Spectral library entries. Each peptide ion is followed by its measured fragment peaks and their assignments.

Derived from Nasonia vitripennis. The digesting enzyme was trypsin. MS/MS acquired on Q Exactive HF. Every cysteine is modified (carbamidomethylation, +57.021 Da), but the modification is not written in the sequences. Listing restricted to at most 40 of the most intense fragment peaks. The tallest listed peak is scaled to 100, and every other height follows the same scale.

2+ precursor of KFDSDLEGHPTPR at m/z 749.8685
107.706 <10>
129.102 <100>
184.593 <9>
204.080 <53>
223.185 <10>
231.148 <9>
232.074 <39>
255.145 <9> = y2-NH3
277.709 <9>
302.458 <16>
303.111 <32>
391.196 <30> = b3
470.269 <76> = y4
593.256 <16> = b5
607.330 <15> = y5
612.281 <10> = y11 2+
664.352 <59> = y6
685.368 <10>
685.822 <15> = y12 2+
686.329 <35>
740.857 <32> = precursor-H2O 2+
741.353 <34> = precursor-NH3 2+
793.384 <29> = y7
813.390 <14>
845.375 <12>
906.468 <48> = y8
922.931 <11>
950.454 <14>
958.940 <14>
1022.506 <10>
1029.456 <17> = b9
1108.534 <40> = y10
1223.564 <60> = y11
1370.631 <29> = y12
1371.637 <30> = y12 13C
ID confidence: 0.99

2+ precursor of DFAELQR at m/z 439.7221
70.066 <15>
72.081 <9>
84.045 <12> = imm. E-H2O
84.081 <27>
86.097 <41> = imm. L/I
88.039 <5> = a1
101.071 <6> = imm. Q
102.055 <6> = imm. E
120.081 <28> = imm. F
129.102 <29>
130.086 <7>
136.075 <10>
143.117 <4>
147.112 <13>
167.082 <10>
175.087 <7>
175.119 <25> = y1
195.076 <13>
199.180 <7>
201.086 <5> = int(AE)
217.096 <5>
226.081 <5>
235.107 <100> = a2
259.072 <10>
263.102 <22> = b2
288.202 <15>
294.180 <8>
303.177 <7> = y2
317.192 <11>
334.138 <5> = b3
346.105 <8>
397.747 <14>
401.286 <19>
416.260 <21> = y3
429.745 <16>
514.368 <6>
545.302 <21> = y4
601.403 <22>
616.340 <54> = y5
633.376 <6>
ID confidence: 0.99

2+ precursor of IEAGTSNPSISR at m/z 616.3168
86.097 <51> = imm. L/I
102.055 <10> = imm. E
110.071 <16>
129.102 <100>
130.086 <8>
131.081 <10>
141.066 <7>
147.113 <16>
157.133 <7>
159.076 <14>
175.119 <27> = y1
186.123 <31>
212.103 <11>
215.139 <40> = a2
243.133 <40> = b2
244.133 <7>
468.244 <7>
470.271 <13>
487.333 <10>
488.282 <62>
502.336 <7>
536.774 <7>
551.788 <11>
559.320 <26> = y5
598.376 <17>
599.355 <16>
606.819 <8>
607.328 <12>
613.347 <7>
673.364 <9> = y6
742.392 <7>
760.390 <15> = y7
838.434 <6>
843.437 <16> = y8-H2O
914.476 <9>
918.463 <21> = y9
935.483 <60>
989.501 <47> = y10
1001.509 <10>
1102.572 <8>
ID confidence: 0.99

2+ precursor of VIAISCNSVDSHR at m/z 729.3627
129.102 <4>
157.133 <14> = int(IA-CO)
175.119 <9> = y1
185.127 <7> = int(IA)
185.145 <2>
185.165 <54> = a2
201.123 <2> = int(IS)
213.160 <56> = b2
248.069 <2> = int(SC)
272.159 <2> = int(AIS)
284.196 <80> = b3
312.176 <5> = y2
353.216 <2>
369.286 <9>
371.228 <4>
397.276 <2>
399.209 <23> = y3
487.706 <7> = y8 2+
514.237 <12> = y4
522.709 <2> = y9-NH3 2+
531.225 <15> = y9 2+
579.252 <2> = y10-NH3 2+
587.769 <11> = y10 2+
613.303 <7> = y5
614.284 <4> = y11-H2O 2+
614.772 <4> = y11-NH3 2+
623.285 <15> = y11 2+
679.830 <7> = y12 2+
680.323 <2>
700.338 <13> = y6
814.379 <19> = y7
957.367 <2>
974.409 <24> = y8
1043.424 <6> = y9-H2O
1044.421 <8> = y9-NH3
1045.409 <2>
1061.441 <100> = y9
1174.525 <24> = y10
1228.544 <4> = y11-NH3
1245.563 <45> = y11
ID confidence: 0.99